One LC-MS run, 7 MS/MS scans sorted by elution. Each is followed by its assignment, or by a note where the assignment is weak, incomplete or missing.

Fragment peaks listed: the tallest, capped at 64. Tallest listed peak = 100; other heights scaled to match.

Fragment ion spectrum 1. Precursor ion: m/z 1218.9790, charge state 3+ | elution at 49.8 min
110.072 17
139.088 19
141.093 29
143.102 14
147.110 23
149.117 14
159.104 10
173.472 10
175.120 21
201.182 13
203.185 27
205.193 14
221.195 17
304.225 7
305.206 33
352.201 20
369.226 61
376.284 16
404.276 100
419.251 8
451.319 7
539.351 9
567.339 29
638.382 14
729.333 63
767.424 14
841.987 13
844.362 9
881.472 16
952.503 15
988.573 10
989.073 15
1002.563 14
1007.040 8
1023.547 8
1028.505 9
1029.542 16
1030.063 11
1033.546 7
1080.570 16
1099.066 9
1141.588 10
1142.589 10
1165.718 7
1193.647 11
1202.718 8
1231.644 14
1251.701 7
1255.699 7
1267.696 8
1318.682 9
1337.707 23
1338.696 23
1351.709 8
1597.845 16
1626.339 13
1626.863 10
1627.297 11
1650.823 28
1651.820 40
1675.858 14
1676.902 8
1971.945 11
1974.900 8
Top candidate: (+304.21)-VYAENAAGIGK(+304.21)PSHPSEPVLAIDAC(+57.02)EPPR via the M+1 peak (secure, 99%)
Backbone bonds with an ion: 17 of 28
Peak labels:
110.072 17 immonium H
139.088 19 unknown
141.093 29 unknown
143.102 14 unknown
147.110 23 unknown
149.117 14 unknown
159.104 10 unknown
173.472 10 unknown
175.120 21 y1
201.182 13 unknown
203.185 27 unknown
205.193 14 unknown
221.195 17 unknown
304.225 7 unknown
305.206 33 unknown
352.201 20 y3-NH3
369.226 61 y3
376.284 16 a1
404.276 100 b1
419.251 8 unknown
451.319 7 unknown
539.351 9 a2
567.339 29 b2
638.382 14 b3
729.333 63 y6
767.424 14 b4
841.987 13 b11^2
844.362 9 y7
881.472 16 b5
952.503 15 b6
988.573 10 unknown
989.073 15 unknown
1002.563 14 b14^2
1007.040 8 unknown
1023.547 8 b7
1028.505 9 unknown
1029.542 16 unknown
1030.063 11 unknown
1033.546 7 unknown
1080.570 16 b8
1099.066 9 unknown
1141.588 10 y10
1142.589 10 y10 iso1
1165.718 7 unknown
1193.647 11 b9
1202.718 8 unknown
1231.644 14 unknown
1251.701 7 unknown
1255.699 7 unknown
1267.696 8 unknown
1318.682 9 unknown
1337.707 23 y12
1338.696 23 unknown
1351.709 8 y23^2
1597.845 16 unknown
1626.339 13 unknown
1626.863 10 unknown
1627.297 11 unknown
1650.823 28 y15
1651.820 40 y15 iso1
1675.858 14 unknown
1676.902 8 unknown
1971.945 11 y18
1974.900 8 unknown

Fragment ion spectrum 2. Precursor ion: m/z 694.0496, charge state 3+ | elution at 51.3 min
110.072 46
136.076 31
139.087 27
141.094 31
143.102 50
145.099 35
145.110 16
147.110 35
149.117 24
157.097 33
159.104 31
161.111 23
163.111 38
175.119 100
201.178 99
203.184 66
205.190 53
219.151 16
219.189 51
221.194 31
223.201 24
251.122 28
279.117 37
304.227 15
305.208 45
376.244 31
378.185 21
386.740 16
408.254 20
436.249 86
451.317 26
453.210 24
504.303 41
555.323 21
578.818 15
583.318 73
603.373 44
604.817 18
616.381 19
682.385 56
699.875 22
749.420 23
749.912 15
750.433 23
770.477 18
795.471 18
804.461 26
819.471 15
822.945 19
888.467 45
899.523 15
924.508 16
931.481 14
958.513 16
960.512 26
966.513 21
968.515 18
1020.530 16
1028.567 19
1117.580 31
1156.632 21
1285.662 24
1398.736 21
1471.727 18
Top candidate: (+304.21)-MFVLEQEEYK(+304.21)R (secure, 99%)
Backbone bonds with an ion: 9 of 10 | Peptide ends: one end was not made by the enzyme
Peak labels:
110.072 46 unknown
136.076 31 immonium Y
139.087 27 unknown
141.094 31 unknown
143.102 50 unknown
145.099 35 unknown
145.110 16 unknown
147.110 35 unknown
149.117 24 unknown
157.097 33 unknown
159.104 31 unknown
161.111 23 unknown
163.111 38 unknown
175.119 100 y1
201.178 99 unknown
203.184 66 unknown
205.190 53 unknown
219.151 16 unknown
219.189 51 unknown
221.194 31 unknown
223.201 24 unknown
251.122 28 unknown
279.117 37 unknown
304.227 15 unknown
305.208 45 cleaved tag
376.244 31 unknown
378.185 21 unknown
386.740 16 unknown
408.254 20 a1
436.249 86 b1
451.317 26 unknown
453.210 24 unknown
504.303 41 unknown
555.323 21 a2
578.818 15 y6^2
583.318 73 b2
603.373 44 unknown
604.817 18 unknown
616.381 19 unknown
682.385 56 b3
699.875 22 y8^2
749.420 23 y9^2
749.912 15 unknown
750.433 23 unknown
770.477 18 y3
795.471 18 b4
804.461 26 unknown
819.471 15 unknown
822.945 19 y10^2
888.467 45 unknown
899.523 15 y4
924.508 16 b5
931.481 14 unknown
958.513 16 unknown
960.512 26 unknown
966.513 21 unknown
968.515 18 unknown
1020.530 16 unknown
1028.567 19 y5
1117.580 31 unknown
1156.632 21 y6
1285.662 24 y7
1398.736 21 y8
1471.727 18 unknown

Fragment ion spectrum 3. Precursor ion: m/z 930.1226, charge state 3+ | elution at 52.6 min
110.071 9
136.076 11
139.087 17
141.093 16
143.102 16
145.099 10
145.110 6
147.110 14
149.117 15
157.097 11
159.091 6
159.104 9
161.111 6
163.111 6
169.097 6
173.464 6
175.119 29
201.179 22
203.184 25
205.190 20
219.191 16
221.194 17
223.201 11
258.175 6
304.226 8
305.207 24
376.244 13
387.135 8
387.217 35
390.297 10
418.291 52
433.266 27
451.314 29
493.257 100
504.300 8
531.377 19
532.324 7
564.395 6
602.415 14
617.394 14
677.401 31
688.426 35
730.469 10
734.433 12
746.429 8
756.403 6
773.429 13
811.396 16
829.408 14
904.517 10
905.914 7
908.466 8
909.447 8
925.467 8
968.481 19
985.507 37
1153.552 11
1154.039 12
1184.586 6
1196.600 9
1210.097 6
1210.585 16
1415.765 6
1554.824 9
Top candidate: (+304.21)-ILAQM(+15.99)TGTEYMQDPDEEALRR via the M+1 peak (uncertain, 55%); else (+304.21)-ILAQMTGTEYM(+15.99)QDPDEEALRR via the M+1 peak (outside chance, 30%)
These differ only in where the modification sits.
Peak labels for the leading candidate:
110.071 9 unknown
136.076 11 immonium Y
139.087 17 unknown
141.093 16 unknown
143.102 16 unknown
145.099 10 unknown
145.110 6 unknown
147.110 14 unknown
149.117 15 unknown
157.097 11 unknown
159.091 6 unknown
159.104 9 unknown
161.111 6 unknown
163.111 6 unknown
169.097 6 unknown
173.464 6 unknown
175.119 29 y1
201.179 22 unknown
203.184 25 unknown
205.190 20 unknown
219.191 16 unknown
221.194 17 unknown
223.201 11 unknown
258.175 6 y4^2
304.226 8 unknown
305.207 24 unknown
376.244 13 unknown
387.135 8 unknown
387.217 35 y6^2
390.297 10 a1
418.291 52 b1
433.266 27 unknown
451.314 29 unknown
493.257 100 y8^2
504.300 8 unknown
531.377 19 b2
532.324 7 unknown
564.395 6 unknown
602.415 14 b3
617.394 14 unknown
677.401 31 unknown
688.426 35 unknown
730.469 10 b4
734.433 12 unknown
746.429 8 unknown
756.403 6 y6-NH3
773.429 13 y6
811.396 16 unknown
829.408 14 unknown
904.517 10 unknown
905.914 7 unknown
908.466 8 prec-CH4SO^3
909.447 8 unknown
925.467 8 unknown
968.481 19 y8-NH3
985.507 37 y8
1153.552 11 unknown
1154.039 12 unknown
1184.586 6 unknown
1196.600 9 unknown
1210.097 6 unknown
1210.585 16 y10-H2O
1415.765 6 unknown
1554.824 9 unknown

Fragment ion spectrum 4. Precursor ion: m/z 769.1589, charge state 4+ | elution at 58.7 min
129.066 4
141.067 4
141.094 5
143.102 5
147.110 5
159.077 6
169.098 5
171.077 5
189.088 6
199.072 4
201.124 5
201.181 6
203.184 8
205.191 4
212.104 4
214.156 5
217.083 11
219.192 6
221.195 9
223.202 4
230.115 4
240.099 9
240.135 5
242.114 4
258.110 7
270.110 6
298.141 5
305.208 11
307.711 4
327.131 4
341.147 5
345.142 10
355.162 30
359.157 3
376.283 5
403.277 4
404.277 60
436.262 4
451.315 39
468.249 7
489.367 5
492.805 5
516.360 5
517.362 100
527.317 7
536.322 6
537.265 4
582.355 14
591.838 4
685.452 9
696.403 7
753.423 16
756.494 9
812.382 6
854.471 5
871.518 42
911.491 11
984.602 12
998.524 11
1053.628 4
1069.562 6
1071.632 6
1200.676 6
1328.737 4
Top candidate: (+304.21)-VIPAADLSEQISTAGTEASGTGNM(+15.99)K(+304.21) via the M+1 peak (probable, 85%)
Backbone bonds with an ion: 10 of 24
Peak labels:
129.066 4 internal-AG
141.067 4 internal-GT-H2O
141.094 5 unknown
143.102 5 unknown
147.110 5 unknown
159.077 6 internal-GT
169.098 5 internal-PA
171.077 5 internal-ST-H2O
189.088 6 internal-ST
199.072 4 internal-SE-H2O
201.124 5 internal-LS
201.181 6 unknown
203.184 8 unknown
205.191 4 unknown
212.104 4 internal-TAG-H2O
214.156 5 unknown
217.083 11 internal-SE
219.192 6 unknown
221.195 9 unknown
223.202 4 unknown
230.115 4 internal-TAG
240.099 9 internal-EQ-H2O
240.135 5 internal-PAA
242.114 4 unknown
258.110 7 internal-EQ
270.110 6 unknown
298.141 5 unknown
305.208 11 unknown
307.711 4 unknown
327.131 4 internal-SEQ-H2O
341.147 5 unknown
345.142 10 internal-SEQ
355.162 30 internal-PAAD
359.157 3 internal-AGTE
376.283 5 a1
403.277 4 unknown
404.277 60 b1
436.262 4 unknown
451.315 39 y1
468.249 7 unknown
489.367 5 a2
492.805 5 unknown
516.360 5 unknown
517.362 100 b2
527.317 7 unknown
536.322 6 unknown
537.265 4 unknown
582.355 14 unknown
591.838 4 unknown
685.452 9 b4
696.403 7 unknown
753.423 16 unknown
756.494 9 b5
812.382 6 unknown
854.471 5 unknown
871.518 42 b6
911.491 11 unknown
984.602 12 b7
998.524 11 unknown
1053.628 4 b8-H2O
1069.562 6 unknown
1071.632 6 b8
1200.676 6 b9
1328.737 4 b10

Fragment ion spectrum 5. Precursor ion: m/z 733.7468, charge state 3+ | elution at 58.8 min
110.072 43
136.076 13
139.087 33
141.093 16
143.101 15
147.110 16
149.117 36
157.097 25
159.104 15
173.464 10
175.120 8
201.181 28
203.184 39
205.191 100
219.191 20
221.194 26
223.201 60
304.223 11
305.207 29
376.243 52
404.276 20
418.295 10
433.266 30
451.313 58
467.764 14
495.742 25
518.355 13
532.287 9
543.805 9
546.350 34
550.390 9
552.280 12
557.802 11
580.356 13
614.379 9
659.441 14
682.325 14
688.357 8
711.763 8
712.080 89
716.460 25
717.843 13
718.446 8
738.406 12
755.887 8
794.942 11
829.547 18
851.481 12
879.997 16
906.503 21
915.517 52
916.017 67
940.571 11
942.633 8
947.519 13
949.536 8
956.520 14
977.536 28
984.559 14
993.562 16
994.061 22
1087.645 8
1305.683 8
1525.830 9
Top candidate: (+304.21)-AGLLGLLEEM(+15.99)RDEK(+304.21) via the M+1 peak (secure, 99%)
Backbone bonds with an ion: 10 of 13
Peak labels:
110.072 43 unknown
136.076 13 unknown
139.087 33 unknown
141.093 16 unknown
143.101 15 unknown
147.110 16 unknown
149.117 36 unknown
157.097 25 unknown
159.104 15 unknown
173.464 10 unknown
175.120 8 unknown
201.181 28 unknown
203.184 39 unknown
205.191 100 unknown
219.191 20 unknown
221.194 26 unknown
223.201 60 unknown
304.223 11 unknown
305.207 29 unknown
376.243 52 b1
404.276 20 unknown
418.295 10 unknown
433.266 30 b2
451.313 58 y1
467.764 14 unknown
495.742 25 unknown
518.355 13 a3
532.287 9 unknown
543.805 9 unknown
546.350 34 b3
550.390 9 unknown
552.280 12 unknown
557.802 11 unknown
580.356 13 y2
614.379 9 unknown
659.441 14 b4
682.325 14 unknown
688.357 8 unknown
711.763 8 unknown
712.080 89 prec-CH4SO^3
716.460 25 b5
717.843 13 unknown
718.446 8 unknown
738.406 12 unknown
755.887 8 unknown
794.942 11 unknown
829.547 18 b6
851.481 12 y4
879.997 16 unknown
906.503 21 unknown
915.517 52 unknown
916.017 67 unknown
940.571 11 unknown
942.633 8 b7
947.519 13 unknown
949.536 8 unknown
956.520 14 unknown
977.536 28 unknown
984.559 14 unknown
993.562 16 unknown
994.061 22 unknown
1087.645 8 unknown
1305.683 8 y8-CH4SO
1525.830 9 unknown

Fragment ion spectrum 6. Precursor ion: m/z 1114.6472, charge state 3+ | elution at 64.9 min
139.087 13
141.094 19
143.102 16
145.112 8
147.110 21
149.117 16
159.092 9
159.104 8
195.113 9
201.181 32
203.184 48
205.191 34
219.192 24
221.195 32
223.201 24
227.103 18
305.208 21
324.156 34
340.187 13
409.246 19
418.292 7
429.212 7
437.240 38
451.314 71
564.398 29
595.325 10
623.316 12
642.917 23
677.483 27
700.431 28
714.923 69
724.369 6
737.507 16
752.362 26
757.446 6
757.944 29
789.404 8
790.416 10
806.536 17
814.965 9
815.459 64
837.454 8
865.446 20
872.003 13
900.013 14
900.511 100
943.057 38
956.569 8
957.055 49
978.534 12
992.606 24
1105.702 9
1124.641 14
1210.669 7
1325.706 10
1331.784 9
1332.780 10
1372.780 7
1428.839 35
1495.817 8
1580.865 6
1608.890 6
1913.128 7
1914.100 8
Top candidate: (+304.21)-K(+304.21)K(+304.21)DDDDLGIPPEIWELLK(+304.21) via the M+1 peak (secure, 99%)
Backbone bonds with an ion: 15 of 17
Peak labels:
139.087 13 unknown
141.094 19 unknown
143.102 16 unknown
145.112 8 unknown
147.110 21 unknown
149.117 16 unknown
159.092 9 immonium W
159.104 8 unknown
195.113 9 internal-PP
201.181 32 unknown
203.184 48 unknown
205.191 34 unknown
219.192 24 unknown
221.195 32 unknown
223.201 24 unknown
227.103 18 internal-PE
305.208 21 unknown
324.156 34 internal-PPE
340.187 13 internal-PEI
409.246 19 unknown
418.292 7 unknown
429.212 7 internal-EIW
437.240 38 internal-IPPE
451.314 71 y1
564.398 29 y2
595.325 10 unknown
623.316 12 internal-PPEIW
642.917 23 b3^2
677.483 27 y3
700.431 28 b4^2
714.923 69 y9^2
724.369 6 unknown
737.507 16 b1
752.362 26 internal-PPEIWE
757.446 6 unknown
757.944 29 b5^2
789.404 8 unknown
790.416 10 unknown
806.536 17 y4
814.965 9 unknown
815.459 64 b6^2
837.454 8 unknown
865.446 20 unknown
872.003 13 b7^2
900.013 14 unknown
900.511 100 b8^2
943.057 38 unknown
956.569 8 unknown
957.055 49 b9^2
978.534 12 unknown
992.606 24 y5
1105.702 9 y6
1124.641 14 unknown
1210.669 7 unknown
1325.706 10 unknown
1331.784 9 y8
1332.780 10 y8 iso1
1372.780 7 unknown
1428.839 35 y9
1495.817 8 unknown
1580.865 6 unknown
1608.890 6 unknown
1913.128 7 b9
1914.100 8 unknown

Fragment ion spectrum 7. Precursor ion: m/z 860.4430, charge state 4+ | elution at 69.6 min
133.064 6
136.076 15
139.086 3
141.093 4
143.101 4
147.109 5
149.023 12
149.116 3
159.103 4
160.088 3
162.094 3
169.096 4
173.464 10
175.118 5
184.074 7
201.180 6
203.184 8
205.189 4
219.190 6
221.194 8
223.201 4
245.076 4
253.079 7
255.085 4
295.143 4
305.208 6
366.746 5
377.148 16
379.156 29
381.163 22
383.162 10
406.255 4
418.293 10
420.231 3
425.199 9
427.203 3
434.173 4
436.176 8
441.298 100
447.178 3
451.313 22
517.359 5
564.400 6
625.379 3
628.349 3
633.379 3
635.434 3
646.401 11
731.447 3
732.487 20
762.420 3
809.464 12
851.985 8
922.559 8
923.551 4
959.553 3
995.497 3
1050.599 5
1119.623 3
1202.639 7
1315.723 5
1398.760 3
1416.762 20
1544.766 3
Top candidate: (+304.21)-IVEYLQSYDEITAM(+15.99)TGDGVNDAPALK(+304.21) via the M+1 peak (probable, 85%)
Backbone bonds with an ion: 10 of 25
Peak labels:
133.064 6 unknown
136.076 15 immonium Y
139.086 3 unknown
141.093 4 unknown
143.101 4 unknown
147.109 5 unknown
149.023 12 unknown
149.116 3 unknown
159.103 4 unknown
160.088 3 unknown
162.094 3 unknown
169.096 4 unknown
173.464 10 unknown
175.118 5 unknown
184.074 7 unknown
201.180 6 unknown
203.184 8 unknown
205.189 4 unknown
219.190 6 unknown
221.194 8 unknown
223.201 4 unknown
245.076 4 unknown
253.079 7 unknown
255.085 4 unknown
295.143 4 unknown
305.208 6 cleaved tag
366.746 5 y4^2
377.148 16 internal-AM(+15.99)TG
379.156 29 internal-QSY
381.163 22 unknown
383.162 10 unknown
406.255 4 unknown
418.293 10 b1
420.231 3 unknown
425.199 9 unknown
427.203 3 unknown
434.173 4 unknown
436.176 8 unknown
441.298 100 unknown
447.178 3 unknown
451.313 22 y1
517.359 5 b2
564.400 6 y2
625.379 3 unknown
628.349 3 unknown
633.379 3 unknown
635.434 3 y3
646.401 11 b3
731.447 3 unknown
732.487 20 y4
762.420 3 unknown
809.464 12 b4
851.985 8 unknown
922.559 8 unknown
923.551 4 unknown
959.553 3 unknown
995.497 3 unknown
1050.599 5 b6
1119.623 3 b7-H2O
1202.639 7 unknown
1315.723 5 unknown
1398.760 3 unknown
1416.762 20 unknown
1544.766 3 b10

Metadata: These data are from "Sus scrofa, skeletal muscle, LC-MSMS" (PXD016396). The sample analysed here came from Sus scrofa domesticus. Sample details: run type: fraction series; strain: Duroc x Landrace x Large White crossbred; material: longissimus dorsi skeletal muscle; multiplexed diets: control (1.31% lysine), lysine deficiency (0.83% lysine), lysine rescue, pooled reference; fraction: 14. Peptides were produced with trypsin as the protease. Instrument and fragmentation method: Orbitrap Fusion, HCD.